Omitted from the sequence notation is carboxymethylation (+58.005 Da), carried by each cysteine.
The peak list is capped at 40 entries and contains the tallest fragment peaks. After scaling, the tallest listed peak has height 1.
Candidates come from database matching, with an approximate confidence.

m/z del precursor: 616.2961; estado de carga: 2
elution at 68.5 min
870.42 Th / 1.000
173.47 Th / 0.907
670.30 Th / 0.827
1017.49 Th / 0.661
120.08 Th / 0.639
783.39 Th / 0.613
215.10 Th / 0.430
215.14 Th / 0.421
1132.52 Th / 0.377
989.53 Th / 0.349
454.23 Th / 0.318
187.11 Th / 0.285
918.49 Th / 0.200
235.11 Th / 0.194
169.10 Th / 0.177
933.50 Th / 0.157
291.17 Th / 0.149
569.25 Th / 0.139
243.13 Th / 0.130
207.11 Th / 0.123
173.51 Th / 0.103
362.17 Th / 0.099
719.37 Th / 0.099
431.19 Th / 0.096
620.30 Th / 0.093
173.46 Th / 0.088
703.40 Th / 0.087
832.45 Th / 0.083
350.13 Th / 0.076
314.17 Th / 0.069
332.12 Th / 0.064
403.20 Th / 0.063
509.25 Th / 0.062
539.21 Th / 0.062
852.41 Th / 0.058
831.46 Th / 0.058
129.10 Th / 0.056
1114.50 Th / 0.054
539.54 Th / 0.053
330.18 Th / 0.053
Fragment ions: 291.17 = y3 +GSK, 454.23 = y4 +Y, 569.25 = y5 +D, 670.30 = y6 +T, 783.39 = y7 +L, 870.42 = y8 +S, 1017.49 = y9 +F, 509.25 = y9^2, 1132.52 = y10 +D, 215.10 = b2 +VD, 362.17 = b3 +F, 129.10 = y1-H2O, 852.41 = y8-H2O, 1114.50 = y10-H2O, 431.19 = b4-H2O, 187.11 = a2, 207.11 = int. FS-CO, 215.14 = int. LT, 235.11 = int. FS, 332.12 = int. DFS-H2O, 350.13 = int. DFS, 120.08 = imm F
Candidates:
#1 VDFSLTDYGSK (0.99)
PTMs: none
Molecular formula: C55H82N12O20
Precursor error: +0.7 ppm
Cleavages seen: 8 of 10
Order taken from the database: G9-K11

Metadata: The biological material was derived from Sus scrofa. Sample conditions: material: small intestinal submucosa; treatment: decellularized (commercial). The protein sample was treated with trypsin for digestion. Spectrometer: Orbitrap Fusion.